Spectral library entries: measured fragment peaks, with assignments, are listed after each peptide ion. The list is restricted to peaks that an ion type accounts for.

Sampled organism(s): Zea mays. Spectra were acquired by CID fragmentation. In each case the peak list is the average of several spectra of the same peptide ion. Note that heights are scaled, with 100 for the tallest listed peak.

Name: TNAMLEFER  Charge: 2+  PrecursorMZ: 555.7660
* 188.097, 3 (a2)
* 216.099, 4 (b2)
* 259.137, 3 (a3)
* 270.102, 5 (b3-NH3)
* 287.129, 10 (b3)
* 390.174, 3 (a4)
* 418.175, 3 (b4)
* 434.198, 5 (y3-NH3)
* 451.222, 10 (y3)
* 521.229, 3 (internal-MLEF)
* 531.255, 3 (b5)
* 562.250, 4 (y4-H2O)
* 580.264, 51 (y4)
* 676.330, 6 (y5-NH3)
* 693.346, 100 (y5)
* 807.366, 3 (b7)
* 824.384, 68 (y6)
* 895.417, 77 (y7)
* 936.421, 3 (b8)
* 992.440, 4 (y8-NH3)
* 993.440, 5 (y8-NH3 isotope)
* 1009.470, 10 (y8)
Est. probability: 99%